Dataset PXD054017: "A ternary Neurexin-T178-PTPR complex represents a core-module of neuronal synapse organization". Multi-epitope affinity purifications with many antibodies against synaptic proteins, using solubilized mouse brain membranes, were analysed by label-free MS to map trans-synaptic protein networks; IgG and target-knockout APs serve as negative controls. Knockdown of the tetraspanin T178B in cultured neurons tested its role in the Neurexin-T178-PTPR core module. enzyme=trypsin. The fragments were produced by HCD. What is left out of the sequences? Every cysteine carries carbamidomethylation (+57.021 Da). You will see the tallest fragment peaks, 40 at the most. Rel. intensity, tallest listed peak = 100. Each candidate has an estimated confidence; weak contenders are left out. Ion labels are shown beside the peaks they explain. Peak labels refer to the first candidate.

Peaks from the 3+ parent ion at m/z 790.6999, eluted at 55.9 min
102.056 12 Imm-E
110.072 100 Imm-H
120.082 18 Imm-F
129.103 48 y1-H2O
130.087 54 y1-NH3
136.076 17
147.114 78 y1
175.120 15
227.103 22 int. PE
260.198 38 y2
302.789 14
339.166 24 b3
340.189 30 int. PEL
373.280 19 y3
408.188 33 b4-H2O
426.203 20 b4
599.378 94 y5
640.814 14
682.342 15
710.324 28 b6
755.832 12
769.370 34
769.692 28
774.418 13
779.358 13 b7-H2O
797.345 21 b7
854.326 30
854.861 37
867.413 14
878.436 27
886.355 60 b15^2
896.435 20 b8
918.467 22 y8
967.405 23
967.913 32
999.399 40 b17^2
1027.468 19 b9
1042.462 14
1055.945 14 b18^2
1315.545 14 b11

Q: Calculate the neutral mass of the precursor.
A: Result 2369.078 Da; calc: (m/z − 1.00728) × 3.

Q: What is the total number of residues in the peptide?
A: Length: 20 residues.

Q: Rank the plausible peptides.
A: (pyro)-QLNSFHSVMCQHGM(ox)DPELIK, probability 99%

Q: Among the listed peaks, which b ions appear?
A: b3, b4, b6, b7, b8, b9, b11, b15, b17 and b18.

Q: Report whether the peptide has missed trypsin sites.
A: No.

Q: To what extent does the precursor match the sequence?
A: Expected m/z 790.6940; deviation +7.4 ppm.

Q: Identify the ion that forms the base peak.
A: The annotation at m/z 110.072 is Imm-H, which stands for the immonium ion of histidine.